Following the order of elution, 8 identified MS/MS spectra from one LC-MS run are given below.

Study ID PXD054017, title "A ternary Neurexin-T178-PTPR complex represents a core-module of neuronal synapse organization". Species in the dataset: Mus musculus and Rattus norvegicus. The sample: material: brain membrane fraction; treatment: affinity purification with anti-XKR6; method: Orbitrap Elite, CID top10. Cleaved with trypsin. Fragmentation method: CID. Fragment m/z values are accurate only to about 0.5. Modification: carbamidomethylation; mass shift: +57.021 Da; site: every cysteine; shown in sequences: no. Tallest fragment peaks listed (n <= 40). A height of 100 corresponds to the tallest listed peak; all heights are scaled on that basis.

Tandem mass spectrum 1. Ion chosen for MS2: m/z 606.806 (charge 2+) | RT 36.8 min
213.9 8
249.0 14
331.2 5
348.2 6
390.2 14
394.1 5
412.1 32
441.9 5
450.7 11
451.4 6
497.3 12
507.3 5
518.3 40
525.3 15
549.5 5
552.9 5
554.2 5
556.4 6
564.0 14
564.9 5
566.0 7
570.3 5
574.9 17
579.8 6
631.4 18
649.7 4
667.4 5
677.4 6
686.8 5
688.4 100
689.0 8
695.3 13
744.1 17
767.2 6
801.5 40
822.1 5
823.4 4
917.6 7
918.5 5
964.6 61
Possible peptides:
* TM(ox)YLGIQSQR [99%]
Elemental formula: C51H85N15O17S
Explained intensity: 70%
Precursor neutral mass: 1211.597 Da
Order taken from the database: S8-R10
Assignments:
213.9 8 none
249.0 14 b2
331.2 5 none
348.2 6 none
390.2 14 y3
394.1 5 b3-H2O
412.1 32 b3
441.9 5 none
450.7 11 none
451.4 6 none
497.3 12 a4
507.3 5 b4-H2O
518.3 40 y4
525.3 15 b4
549.5 5 none
552.9 5 none
554.2 5 none
556.4 6 y9++
564.0 14 none
564.9 5 none
566.0 7 none
570.3 5 none
574.9 17 none
579.8 6 none
631.4 18 y5
649.7 4 none
667.4 5 a6
677.4 6 b6-H2O
686.8 5 none
688.4 100 y6
689.0 8 none
695.3 13 b6
744.1 17 none
767.2 6 none
801.5 40 y7
822.1 5 none
823.4 4 b7
917.6 7 none
918.5 5 none
964.6 61 y8

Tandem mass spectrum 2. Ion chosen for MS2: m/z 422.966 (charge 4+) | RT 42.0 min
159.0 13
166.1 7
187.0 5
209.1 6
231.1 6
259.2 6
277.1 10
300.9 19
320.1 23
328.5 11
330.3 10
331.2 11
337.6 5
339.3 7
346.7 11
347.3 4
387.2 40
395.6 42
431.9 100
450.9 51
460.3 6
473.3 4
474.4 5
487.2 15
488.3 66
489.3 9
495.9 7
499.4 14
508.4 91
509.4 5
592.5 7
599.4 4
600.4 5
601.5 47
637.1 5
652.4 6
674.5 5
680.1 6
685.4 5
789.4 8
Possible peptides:
* RYPAWDAHFVDRR [99%]
Elemental formula: C77H109N25O19
Explained intensity: 63%
Precursor neutral mass: 1687.835 Da
Order taken from the database: R1-Y2, F9-D11
Assignments:
159.0 13 imm W
166.1 7 y2++
187.0 5 none
209.1 6 none
231.1 6 none
259.2 6 none
277.1 10 y6+++
300.9 19 y7+++
320.1 23 b2
328.5 11 none
330.3 10 none
331.2 11 y2
337.6 5 none
339.3 7 none
346.7 11 y5++
347.3 4 none
387.2 40 none
395.6 42 b6++
431.9 100 none
450.9 51 y7++
460.3 6 a4
473.3 4 none
474.4 5 none
487.2 15 none
488.3 66 b4
489.3 9 b4 isotope
495.9 7 none
499.4 14 b8++ or y8-H2O++
508.4 91 y8++
509.4 5 none
592.5 7 none
599.4 4 none
600.4 5 none
601.5 47 y9++
637.1 5 y10++
652.4 6 none
674.5 5 none
680.1 6 b11++
685.4 5 y11++
789.4 8 b6

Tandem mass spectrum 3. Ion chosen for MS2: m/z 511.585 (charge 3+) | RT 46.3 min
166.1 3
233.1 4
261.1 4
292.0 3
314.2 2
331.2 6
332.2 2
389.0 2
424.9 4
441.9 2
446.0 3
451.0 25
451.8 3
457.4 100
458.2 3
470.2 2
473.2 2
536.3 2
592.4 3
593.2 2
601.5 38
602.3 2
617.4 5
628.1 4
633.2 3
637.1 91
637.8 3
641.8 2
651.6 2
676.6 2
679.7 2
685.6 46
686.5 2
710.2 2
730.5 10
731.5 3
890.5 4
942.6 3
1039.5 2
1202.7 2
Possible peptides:
* YPAWDAHFVDRR [99%]
Elemental formula: C71H97N21O18
Explained intensity: 83%
Precursor neutral mass: 1531.733 Da
Order taken from the database: W4-D5, A6-D10
Assignments:
166.1 3 y2++
233.1 4 a2
261.1 4 b2
292.0 3 none
314.2 2 none
331.2 6 y2
332.2 2 none
389.0 2 none
424.9 4 y10+++
441.9 2 y7-H2O++
446.0 3 none
451.0 25 y7++
451.8 3 none
457.4 100 y11+++
458.2 3 none
470.2 2 none
473.2 2 none
536.3 2 none
592.4 3 y9-H2O++
593.2 2 none
601.5 38 y9++
602.3 2 none
617.4 5 none
628.1 4 none
633.2 3 b5
637.1 91 y10++
637.8 3 none
641.8 2 none
651.6 2 none
676.6 2 none
679.7 2 b11++
685.6 46 y11++
686.5 2 none
710.2 2 none
730.5 10 none
731.5 3 none
890.5 4 none
942.6 3 none
1039.5 2 none
1202.7 2 b10

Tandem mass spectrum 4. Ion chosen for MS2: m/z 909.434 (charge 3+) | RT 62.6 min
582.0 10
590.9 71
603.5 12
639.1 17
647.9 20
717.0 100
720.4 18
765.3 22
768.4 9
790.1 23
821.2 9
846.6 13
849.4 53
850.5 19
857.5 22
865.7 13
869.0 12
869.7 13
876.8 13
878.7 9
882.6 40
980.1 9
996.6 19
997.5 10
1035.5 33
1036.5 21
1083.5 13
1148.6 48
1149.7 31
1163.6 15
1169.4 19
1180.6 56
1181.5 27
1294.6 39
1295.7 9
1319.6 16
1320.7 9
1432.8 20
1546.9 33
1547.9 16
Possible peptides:
* (pyro)-QRPGQGLEWIGNINPSNGGTNYNEK [99%]
Elemental formula: C117H176N36O40
Explained intensity: 83%
Precursor neutral mass: 2725.280 Da
Order taken from the database: Q1-L7, T20-Y22, N23-K25
Assignments:
582.0 10 none
590.9 71 y11++
603.5 12 b11++
639.1 17 none
647.9 20 y12++
717.0 100 b13++
720.4 18 b7
765.3 22 none
768.4 9 y6
790.1 23 y15++
821.2 9 none
846.6 13 y16++
849.4 53 b8
850.5 19 b8 isotope
857.5 22 none
865.7 13 none
869.0 12 none
869.7 13 none
876.8 13 none
878.7 9 none
882.6 40 y8
980.1 9 b19++
996.6 19 y9
997.5 10 y9 isotope
1035.5 33 b9
1036.5 21 b9 isotope
1083.5 13 y10
1148.6 48 b10
1149.7 31 b10 isotope
1163.6 15 y11-NH3
1169.4 19 b22++
1180.6 56 y11
1181.5 27 none
1294.6 39 y12
1295.7 9 y12 isotope
1319.6 16 b12
1320.7 9 b12 isotope
1432.8 20 b13
1546.9 33 b14
1547.9 16 b14 isotope

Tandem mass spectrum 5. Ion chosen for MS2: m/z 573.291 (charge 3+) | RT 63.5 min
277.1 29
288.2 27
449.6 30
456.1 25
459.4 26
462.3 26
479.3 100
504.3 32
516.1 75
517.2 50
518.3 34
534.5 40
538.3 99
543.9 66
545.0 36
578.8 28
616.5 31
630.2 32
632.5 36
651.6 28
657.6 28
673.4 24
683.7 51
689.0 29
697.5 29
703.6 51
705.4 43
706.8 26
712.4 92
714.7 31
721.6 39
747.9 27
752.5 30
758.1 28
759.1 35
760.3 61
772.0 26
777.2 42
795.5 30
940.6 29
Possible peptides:
* YLGQGLQYGSFTDLR [99%]
Elemental formula: C78H116N20O24
Explained intensity: 29%
Precursor neutral mass: 1716.851 Da
Order taken from the database: Y1-L2, G3-L6, G9-S10, T12-D13, L14-R15
Assignments:
277.1 29 b2
288.2 27 y2
449.6 30 none
456.1 25 none
459.4 26 none
462.3 26 b4 or b8++
479.3 100 none
504.3 32 y4
516.1 75 none
517.2 50 none
518.3 34 none
534.5 40 b10++
538.3 99 none
543.9 66 y9++
545.0 36 none
578.8 28 none
616.5 31 none
630.2 32 none
632.5 36 b6
651.6 28 y5
657.6 28 none
673.4 24 none
683.7 51 none
689.0 29 none
697.5 29 none
703.6 51 none
705.4 43 none
706.8 26 b13-H2O++
712.4 92 none
714.7 31 none
721.6 39 y13++
747.9 27 none
752.5 30 none
758.1 28 none
759.1 35 none
760.3 61 b7
772.0 26 none
777.2 42 none
795.5 30 y7
940.6 29 y8-H2O

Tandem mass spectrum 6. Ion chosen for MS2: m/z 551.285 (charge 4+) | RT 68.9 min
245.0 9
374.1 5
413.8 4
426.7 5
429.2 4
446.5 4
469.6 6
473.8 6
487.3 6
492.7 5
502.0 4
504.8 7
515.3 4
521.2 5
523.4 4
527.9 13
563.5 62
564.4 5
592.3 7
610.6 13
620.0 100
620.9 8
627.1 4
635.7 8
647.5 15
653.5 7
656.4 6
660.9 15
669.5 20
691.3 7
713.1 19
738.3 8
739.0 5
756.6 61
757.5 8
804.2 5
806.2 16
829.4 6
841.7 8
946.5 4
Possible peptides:
* DEEFAVSSVLASDVIHATRR [99%]
Elemental formula: C94H152N28O33
Explained intensity: 72%
Source protein: Serine/threonine-protein kinase MRCK beta (Cdc42bpb, Q7TT50)
Organism: Mus musculus
Precursor neutral mass: 2201.111 Da
Order taken from the database: D1-E2, S12-R20
Assignments:
245.0 9 b2
374.1 5 b3
413.8 4 none
426.7 5 none
429.2 4 none
446.5 4 none
469.6 6 none
473.8 6 none
487.3 6 none
492.7 5 none
502.0 4 none
504.8 7 none
515.3 4 none
521.2 5 b4
523.4 4 none
527.9 13 y9++
563.5 62 y10++
564.4 5 none
592.3 7 b5
610.6 13 y17+++
620.0 100 y11++
620.9 8 none
627.1 4 none
635.7 8 none
647.5 15 y18-H2O+++
653.5 7 none
656.4 6 none
660.9 15 none
669.5 20 y12++
691.3 7 b6
713.1 19 y13++
738.3 8 none
739.0 5 none
756.6 61 y14++
757.5 8 none
804.2 5 none
806.2 16 y15++
829.4 6 none
841.7 8 y16++ or b16-H2O++
946.5 4 b9-H2O

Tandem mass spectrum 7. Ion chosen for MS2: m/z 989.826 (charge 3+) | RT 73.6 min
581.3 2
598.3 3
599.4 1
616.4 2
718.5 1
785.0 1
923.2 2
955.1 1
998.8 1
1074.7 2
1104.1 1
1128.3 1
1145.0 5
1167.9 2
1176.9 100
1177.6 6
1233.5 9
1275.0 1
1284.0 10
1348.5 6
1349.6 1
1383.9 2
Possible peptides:
* NSAETLPCVSSVTSLM(ox)SLAWVLASYHK [90%]
Elemental formula: C130H207N33O42S2
Explained intensity: 81%
Precursor neutral mass: 2966.456 Da
Order taken from the database: N1-S2, P7-K27
Assignments:
581.3 2 none
598.3 3 b6-H2O
599.4 1 b6-H2O isotope
616.4 2 none
718.5 1 none
785.0 1 none
923.2 2 none
955.1 1 none
998.8 1 none
1074.7 2 none
1104.1 1 none
1128.3 1 none
1145.0 5 none
1167.9 2 none
1176.9 100 y21++
1177.6 6 none
1233.5 9 y22++
1275.0 1 none
1284.0 10 y23++
1348.5 6 y24++
1349.6 1 none
1383.9 2 y25++

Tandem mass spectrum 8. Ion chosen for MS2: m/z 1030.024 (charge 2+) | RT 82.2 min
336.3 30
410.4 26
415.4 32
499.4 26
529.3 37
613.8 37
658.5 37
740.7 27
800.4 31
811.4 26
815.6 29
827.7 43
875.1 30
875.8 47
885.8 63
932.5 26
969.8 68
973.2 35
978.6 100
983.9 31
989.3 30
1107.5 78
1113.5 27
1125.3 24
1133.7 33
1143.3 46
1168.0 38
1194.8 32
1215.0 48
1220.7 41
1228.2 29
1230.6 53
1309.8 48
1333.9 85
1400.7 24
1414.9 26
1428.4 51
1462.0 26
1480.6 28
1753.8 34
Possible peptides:
* YRDGPLLYELLQYESSL [90%]
Elemental formula: C95H143N21O30
Explained intensity: 25%
Precursor neutral mass: 2058.033 Da
Order taken from the database: Y1-L7, Y13-E14, S15-L17
Assignments:
336.3 30 none
410.4 26 none
415.4 32 none
499.4 26 none
529.3 37 none
613.8 37 none
658.5 37 none
740.7 27 none
800.4 31 none
811.4 26 none
815.6 29 b7
827.7 43 none
875.1 30 none
875.8 47 none
885.8 63 none
932.5 26 none
969.8 68 none
973.2 35 none
978.6 100 b8
983.9 31 none
989.3 30 none
1107.5 78 b9
1113.5 27 none
1125.3 24 none
1133.7 33 none
1143.3 46 none
1168.0 38 none
1194.8 32 none
1215.0 48 none
1220.7 41 b10
1228.2 29 none
1230.6 53 none
1309.8 48 none
1333.9 85 b11
1400.7 24 none
1414.9 26 none
1428.4 51 none
1462.0 26 b12
1480.6 28 none
1753.8 34 b14